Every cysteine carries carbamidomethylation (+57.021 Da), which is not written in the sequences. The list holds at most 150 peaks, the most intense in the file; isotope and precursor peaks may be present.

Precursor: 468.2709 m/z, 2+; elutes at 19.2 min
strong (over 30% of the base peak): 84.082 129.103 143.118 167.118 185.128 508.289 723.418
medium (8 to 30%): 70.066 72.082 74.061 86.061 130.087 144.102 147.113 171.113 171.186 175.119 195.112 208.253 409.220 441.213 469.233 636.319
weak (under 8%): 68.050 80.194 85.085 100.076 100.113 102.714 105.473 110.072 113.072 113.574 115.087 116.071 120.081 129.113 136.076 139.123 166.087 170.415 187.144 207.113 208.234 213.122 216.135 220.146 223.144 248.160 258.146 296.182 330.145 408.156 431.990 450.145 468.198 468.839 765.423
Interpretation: [Acetyl]-AVSKVYAR (80%)
Observed mass: 934.527 Da
Labelled peaks:
* 72.082 = immonium V
* 84.082 = immonium K-NH3
* 85.085 = immonium K-NH3 isotope
* 86.061 = a1
* 129.113 = immonium R
* 136.076 = immonium Y
* 175.119 = y1
* 185.128 = a2
* 195.112 = b2-H2O
* 213.122 = b2
* 409.220 = y3
* 508.289 = y4
* 723.418 = y6

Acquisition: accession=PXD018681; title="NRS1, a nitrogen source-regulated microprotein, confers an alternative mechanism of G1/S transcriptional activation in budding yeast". Species of origin: Saccharomyces cerevisiae. Sample details: strain: S288C (BY4741); material: cells; extract: anti-MYC immunoprecipitate. The proteins had been digested by trypsin. Spectra were acquired on Q Exactive HF.